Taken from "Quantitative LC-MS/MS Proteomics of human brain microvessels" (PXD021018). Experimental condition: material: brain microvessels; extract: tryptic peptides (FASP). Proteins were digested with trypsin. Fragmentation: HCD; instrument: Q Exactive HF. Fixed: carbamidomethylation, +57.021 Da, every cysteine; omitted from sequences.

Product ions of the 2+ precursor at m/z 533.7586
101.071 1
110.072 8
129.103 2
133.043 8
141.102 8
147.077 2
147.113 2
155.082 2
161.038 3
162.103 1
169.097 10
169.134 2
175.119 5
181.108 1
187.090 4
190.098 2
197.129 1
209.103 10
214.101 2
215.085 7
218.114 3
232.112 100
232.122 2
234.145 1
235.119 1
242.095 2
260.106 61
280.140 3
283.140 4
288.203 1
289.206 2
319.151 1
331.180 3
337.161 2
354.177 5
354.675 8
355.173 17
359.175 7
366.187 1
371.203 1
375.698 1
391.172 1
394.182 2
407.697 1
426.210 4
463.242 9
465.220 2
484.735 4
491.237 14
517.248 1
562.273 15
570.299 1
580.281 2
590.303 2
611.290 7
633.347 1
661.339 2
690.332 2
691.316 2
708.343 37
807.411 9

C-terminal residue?
Residue: glutamine (Q).

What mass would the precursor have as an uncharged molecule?
It comes to 1065.503 Da, via (m/z − 1.00728) × 2.

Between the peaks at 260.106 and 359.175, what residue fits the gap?
Between the peaks lies a gap of 99.069, matching valine (V), for which the residue mass is 99.068.

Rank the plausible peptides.
CVVPGQAHAQ (almost certain, 99%)

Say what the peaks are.
101.071 [Q immonium] | 110.072 [H immonium] | 133.043 [a1] | 147.077 [y1] | 155.082 [PG internal] | 169.134 [VP-CO internal] | 181.108 [AH-CO internal] | 197.129 [VP internal] | 209.103 [AH internal] | 218.114 [y2] | 232.112 [a2] | 242.095 [b2-H2O] | 260.106 [b2] | 280.140 [AHA internal] | 283.140 [PGQ internal] | 331.180 [a3] | 337.161 [y3-H2O] | 354.177 [PGQA internal] | 354.675 [y7^2] | 355.173 [y3] | 359.175 [b3] | 394.182 [GQAH internal] | 426.210 [y4] | 491.237 [PGQAH internal] | 562.273 [PGQAHA internal] | 611.290 [y6] | 691.316 [y7-NH3] | 708.343 [y7] | 807.411 [y8]

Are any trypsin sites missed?
Zero missed sites.